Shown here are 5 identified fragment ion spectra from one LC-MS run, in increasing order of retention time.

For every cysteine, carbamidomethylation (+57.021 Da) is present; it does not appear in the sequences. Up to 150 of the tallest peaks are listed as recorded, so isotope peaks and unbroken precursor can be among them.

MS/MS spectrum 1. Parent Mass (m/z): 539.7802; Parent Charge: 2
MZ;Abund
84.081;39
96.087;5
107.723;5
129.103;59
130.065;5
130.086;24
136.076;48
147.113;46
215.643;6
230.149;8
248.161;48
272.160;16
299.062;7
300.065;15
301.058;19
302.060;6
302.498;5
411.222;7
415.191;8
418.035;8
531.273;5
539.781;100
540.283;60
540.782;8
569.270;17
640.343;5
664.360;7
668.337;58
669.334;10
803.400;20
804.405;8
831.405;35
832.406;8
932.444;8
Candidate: REQ(+0.98)PGVYTK, 95%
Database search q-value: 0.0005
Protein: Plasma kallikrein (KLKB1, P03952)
Location: 605-613
Taxon: Homo sapiens
Neutral mass: 1077.546 Da
Stretches of unproven order: R1-Q3, P4-G5
Annotated peaks: 147.113 -> y1; 248.161 -> y2; 411.222 -> y3; 664.360 -> y6; 415.191 -> b3; 569.270 -> b5; 668.337 -> b6; 831.405 -> b7; 932.444 -> b8; 129.103 -> y1-H2O; 130.086 -> y1-NH3; 230.149 -> y2-H2O; 640.343 -> a6; 803.400 -> a7; 531.273 -> precursor-NH3++; 539.781 -> precursor++; 84.081 -> imm K-NH3; 136.076 -> imm Y; 540.283 -> precursor++ 13C; 540.782 -> precursor++ 13C2; 804.405 -> a7 13C; 832.406 -> b7 13C

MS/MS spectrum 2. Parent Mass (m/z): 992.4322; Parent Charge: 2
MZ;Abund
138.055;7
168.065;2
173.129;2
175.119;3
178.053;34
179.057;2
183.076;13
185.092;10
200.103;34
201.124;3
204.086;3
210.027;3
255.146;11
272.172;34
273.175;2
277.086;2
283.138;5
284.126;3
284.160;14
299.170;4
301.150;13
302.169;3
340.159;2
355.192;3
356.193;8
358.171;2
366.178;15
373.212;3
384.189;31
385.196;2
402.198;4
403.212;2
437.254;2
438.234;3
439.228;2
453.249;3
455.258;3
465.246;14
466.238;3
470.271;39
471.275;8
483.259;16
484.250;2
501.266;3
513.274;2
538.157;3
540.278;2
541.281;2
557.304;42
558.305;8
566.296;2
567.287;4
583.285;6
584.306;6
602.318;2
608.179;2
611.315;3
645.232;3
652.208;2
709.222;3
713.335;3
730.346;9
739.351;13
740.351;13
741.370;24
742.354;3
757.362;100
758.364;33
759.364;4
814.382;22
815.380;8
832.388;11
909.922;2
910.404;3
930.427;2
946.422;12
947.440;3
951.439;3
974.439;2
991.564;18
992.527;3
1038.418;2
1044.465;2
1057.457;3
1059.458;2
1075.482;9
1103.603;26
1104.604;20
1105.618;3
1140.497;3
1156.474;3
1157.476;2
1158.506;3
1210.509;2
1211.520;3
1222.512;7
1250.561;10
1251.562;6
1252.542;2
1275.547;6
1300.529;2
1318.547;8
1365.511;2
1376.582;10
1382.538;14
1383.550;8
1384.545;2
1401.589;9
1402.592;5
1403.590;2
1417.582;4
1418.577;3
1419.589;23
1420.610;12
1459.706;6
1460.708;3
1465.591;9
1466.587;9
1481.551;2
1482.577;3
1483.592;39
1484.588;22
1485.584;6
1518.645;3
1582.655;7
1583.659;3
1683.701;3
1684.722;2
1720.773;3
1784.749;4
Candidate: AQTTVTCM(+15.99)ENGW(+31.99)SPTPR, 90%
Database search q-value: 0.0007
Protein: Complement factor H (CFH, P08603)
Location: 425-441
Taxon: Homo sapiens
Neutral mass: 1982.850 Da
Stretches of unproven order: A1-Q2, G11-W12
Annotated peaks: 175.119 -> y1; 272.172 -> y2; 373.212 -> y3; 470.271 -> y4; 557.304 -> y5; 832.388 -> y7; 946.422 -> y8; 1075.482 -> y9; 1222.512 -> y10; 1382.538 -> y11; 1483.592 -> y12; 1582.655 -> y13; 1683.701 -> y14; 1784.749 -> y15; 200.103 -> b2; 301.150 -> b3; 402.198 -> b4; 501.266 -> b5; 602.318 -> b6; 1038.418 -> b9; 255.146 -> y2-NH3; 356.193 -> y3-NH3; 453.249 -> y4-NH3; 540.278 -> y5-NH3; 757.362 -> y6-H2O; 814.382 -> y7-H2O; 1057.457 -> y9-H2O; 1318.547 -> y11-CH4SO; 1365.511 -> y11-NH3; 1419.589 -> y12-CH4SO; 1465.591 -> y12-H2O; 183.076 -> b2-NH3; 283.138 -> b3-H2O; 284.126 -> b3-NH3; 384.189 -> b4-H2O; 483.259 -> b5-H2O; 584.306 -> b6-H2O; 173.129 -> internal TV-CO; 185.092 -> internal SP; 201.124 -> internal TV; 277.086 -> internal M(+15.99)E; 284.160 -> internal TTV-H2O; 302.169 -> internal TTV; 273.175 -> y2 13C; 385.196 -> b4-H2O 13C; 471.275 -> y4 13C; 558.305 -> y5 13C; 758.364 -> y6-H2O 13C; 759.364 -> y6-H2O 13C2; 815.380 -> y7-H2O 13C; 1383.550 -> y11 13C; 1384.545 -> y11 13C2; 1466.587 -> y12-H2O 13C; 1484.588 -> y12 13C; 1485.584 -> y12 13C2; 1583.659 -> y13 13C

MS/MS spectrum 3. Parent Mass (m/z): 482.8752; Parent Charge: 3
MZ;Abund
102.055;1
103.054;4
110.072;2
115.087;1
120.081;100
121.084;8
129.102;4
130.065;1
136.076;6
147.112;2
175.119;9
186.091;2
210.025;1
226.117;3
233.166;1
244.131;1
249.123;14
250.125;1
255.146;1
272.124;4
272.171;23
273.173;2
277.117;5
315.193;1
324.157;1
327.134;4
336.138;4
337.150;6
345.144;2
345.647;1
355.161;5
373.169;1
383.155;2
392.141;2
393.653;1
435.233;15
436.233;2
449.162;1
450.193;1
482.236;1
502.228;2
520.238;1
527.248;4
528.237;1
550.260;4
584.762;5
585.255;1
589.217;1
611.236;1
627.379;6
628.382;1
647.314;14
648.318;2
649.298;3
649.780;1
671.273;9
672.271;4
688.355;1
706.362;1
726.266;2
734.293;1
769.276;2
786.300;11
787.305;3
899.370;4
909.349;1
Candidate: FEDGVLDPDYPR and an aluminium ion in place of three protons (+23.958 Da), position not fixed by the fragments, 90%
Protein: Vitronectin (VTN, P04004)
Location: 230-241
Taxon: Homo sapiens
Neutral mass: 1445.604 Da
Annotated peaks: 175.119 -> y1; 272.171 -> y2; 435.233 -> y3; 550.260 -> y4; 647.314 -> y5; 324.157 -> y5++; 786.300 -> y6; 393.653 -> y6++; 899.370 -> y7; 450.193 -> y7++; 528.237 -> y9++; 277.117 -> b2; 392.141 -> b3; 449.162 -> b4; 255.146 -> y2-NH3; 769.276 -> y6-NH3; 249.123 -> a2; 272.124 -> internal DGV; 102.055 -> imm E; 120.081 -> imm F; 136.076 -> imm Y; 121.084 -> imm F 13C; 250.125 -> a2 13C; 273.173 -> y2 13C; 436.233 -> y3 13C; 648.318 -> y5 13C; 787.305 -> y6 13C

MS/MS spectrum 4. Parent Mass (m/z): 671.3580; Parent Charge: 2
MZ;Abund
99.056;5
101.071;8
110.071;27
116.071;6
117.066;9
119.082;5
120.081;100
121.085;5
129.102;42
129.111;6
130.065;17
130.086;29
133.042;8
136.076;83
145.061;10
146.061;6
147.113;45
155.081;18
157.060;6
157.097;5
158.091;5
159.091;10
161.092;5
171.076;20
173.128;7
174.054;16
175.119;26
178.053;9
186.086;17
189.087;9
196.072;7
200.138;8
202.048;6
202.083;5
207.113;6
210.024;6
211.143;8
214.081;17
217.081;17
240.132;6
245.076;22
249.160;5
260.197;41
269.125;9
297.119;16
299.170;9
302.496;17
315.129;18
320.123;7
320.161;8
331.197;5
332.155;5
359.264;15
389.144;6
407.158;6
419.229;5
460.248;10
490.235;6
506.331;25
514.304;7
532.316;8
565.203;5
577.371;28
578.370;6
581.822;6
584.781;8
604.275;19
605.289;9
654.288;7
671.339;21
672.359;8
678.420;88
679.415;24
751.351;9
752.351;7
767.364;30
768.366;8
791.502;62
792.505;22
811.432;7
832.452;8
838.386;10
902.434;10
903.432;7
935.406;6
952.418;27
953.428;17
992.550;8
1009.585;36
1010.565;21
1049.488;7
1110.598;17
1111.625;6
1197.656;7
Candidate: GSSTW(+31.99)LTAFVLK, 90%
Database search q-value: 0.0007
Protein: Complement C4-B (C4B, P0C0L5)
Location: 1073-1084
Taxon: Homo sapiens
Neutral mass: 1340.701 Da
Stretches of unproven order: G1-S2, S3-W5
Annotated peaks: 147.113 -> y1; 260.197 -> y2; 359.264 -> y3; 506.331 -> y4; 577.371 -> y5; 678.420 -> y6; 791.502 -> y7; 1197.656 -> y10; 145.061 -> b2; 129.102 -> y1-H2O; 130.086 -> y1-NH3; 331.197 -> y6-NH3++; 992.550 -> y8-NH3; 214.081 -> b3-H2O; 315.129 -> b4-H2O; 117.066 -> a2; 161.092 -> internal ST-CO; 171.076 -> internal ST-H2O; 189.087 -> internal ST; 320.123 -> internal TW(+31.99); 320.161 -> internal TAF; 389.144 -> internal STW(+31.99)-H2O; 407.158 -> internal STW(+31.99); 419.229 -> internal TAFV; 120.081 -> imm F; 159.091 -> imm W; 121.085 -> imm F 13C; 578.370 -> y5 13C; 792.505 -> y7 13C

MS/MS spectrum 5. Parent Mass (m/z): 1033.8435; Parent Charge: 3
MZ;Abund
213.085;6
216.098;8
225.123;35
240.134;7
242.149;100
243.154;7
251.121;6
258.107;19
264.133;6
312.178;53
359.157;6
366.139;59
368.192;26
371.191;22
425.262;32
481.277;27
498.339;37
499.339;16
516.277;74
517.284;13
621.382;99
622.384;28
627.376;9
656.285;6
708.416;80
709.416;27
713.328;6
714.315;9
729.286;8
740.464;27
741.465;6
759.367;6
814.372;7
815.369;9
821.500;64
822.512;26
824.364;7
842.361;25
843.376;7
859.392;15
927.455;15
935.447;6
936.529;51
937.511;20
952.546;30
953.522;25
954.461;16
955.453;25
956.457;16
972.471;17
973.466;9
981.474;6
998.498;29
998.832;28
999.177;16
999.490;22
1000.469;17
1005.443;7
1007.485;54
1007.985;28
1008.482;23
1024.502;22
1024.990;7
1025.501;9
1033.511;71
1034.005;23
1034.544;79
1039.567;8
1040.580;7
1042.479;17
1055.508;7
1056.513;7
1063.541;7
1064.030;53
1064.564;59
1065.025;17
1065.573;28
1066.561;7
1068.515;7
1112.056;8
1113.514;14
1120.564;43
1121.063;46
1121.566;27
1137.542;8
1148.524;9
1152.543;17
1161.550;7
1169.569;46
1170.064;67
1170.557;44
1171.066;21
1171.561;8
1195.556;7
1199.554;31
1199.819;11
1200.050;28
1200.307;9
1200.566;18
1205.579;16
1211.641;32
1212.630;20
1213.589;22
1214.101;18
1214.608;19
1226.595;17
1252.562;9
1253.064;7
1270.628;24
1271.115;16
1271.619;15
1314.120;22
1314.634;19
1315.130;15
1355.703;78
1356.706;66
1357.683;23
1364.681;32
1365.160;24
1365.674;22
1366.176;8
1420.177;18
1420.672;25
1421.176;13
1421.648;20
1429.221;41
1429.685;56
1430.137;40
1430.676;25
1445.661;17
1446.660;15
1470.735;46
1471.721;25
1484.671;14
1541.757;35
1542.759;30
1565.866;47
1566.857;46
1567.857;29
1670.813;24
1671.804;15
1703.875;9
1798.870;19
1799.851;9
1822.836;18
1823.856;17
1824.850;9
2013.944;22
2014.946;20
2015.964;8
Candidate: LQETSNWLLSQQQ(+0.98)ADGSFQDLSPVIHR at M+1, 90%
Protein: Complement C4-B (C4B, P0C0L5)
Location: 1100-1126
Taxon: Homo sapiens
Neutral mass: 3098.509 Da (M+1 peak)
Stretches of unproven order: L1-Q2, S10-Q11, G16-S17, P23-V24, H26-R27
Annotated peaks: 312.178 -> y2; 425.262 -> y3; 621.382 -> y5; 708.416 -> y6; 821.500 -> y7; 936.529 -> y8; 1064.564 -> y9; 1211.641 -> y10; 1355.703 -> y12; 1470.735 -> y13; 1541.757 -> y14; 1670.813 -> y15; 1798.870 -> y16; 2013.944 -> y18; 1007.485 -> y18++; 1064.030 -> y19++; 1120.564 -> y20++; 1213.589 -> y21++; 1270.628 -> y22++; 1314.120 -> y23++; 1364.681 -> y24++; 242.149 -> b2; 371.191 -> b3; 859.392 -> b7; 972.471 -> b8; 1055.508 -> y19-NH3++; 1112.056 -> y20-NH3++; 1420.177 -> y25-H2O++; 225.123 -> b2-NH3; 656.285 -> b6-NH3; 842.361 -> b7-NH3; 954.461 -> b8-H2O; 955.453 -> b8-NH3; 1068.515 -> b9-NH3; 1033.511 -> precursor+++; 216.098 -> internal SQ; 258.107 -> internal QE; 359.157 -> internal QET; 243.154 -> b2 13C; 622.384 -> y5 13C; 709.416 -> y6 13C; 956.457 -> b8-NH3 13C; 973.466 -> b8 13C; 1007.985 -> y18++ 13C; 1008.482 -> y18++ 13C2; 1065.573 -> y9 13C; 1121.063 -> y20++ 13C; 1121.566 -> y20++ 13C2; 1214.101 -> y21++ 13C; 1214.608 -> y21++ 13C2; 1356.706 -> y12 13C; 1420.672 -> y25-H2O++ 13C; 1421.176 -> y25-H2O++ 13C2; 1542.759 -> y14 13C; 1671.804 -> y15 13C; 2014.946 -> y18 13C; 2015.964 -> y18 13C2

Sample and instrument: The sample comes from Homo sapiens. Plasma proteomics of biologic-naive axial spondyloarthritis patients before and during treatment with the TNF inhibitor adalimumab, sampled at baseline, day 3-5, week 2 and week 14. Patients were classified as responders or non-responders by ASAS20 at week 14 to find markers of treatment effect and response. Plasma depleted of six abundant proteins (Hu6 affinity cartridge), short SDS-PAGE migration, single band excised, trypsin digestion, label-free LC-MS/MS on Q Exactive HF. Conditions of this sample: material: depleted plasma; treatment: adalimumab; clinical group: axial spondyloarthritis, responder. enzyme=trypsin. Spectra were acquired on Q Exactive HF.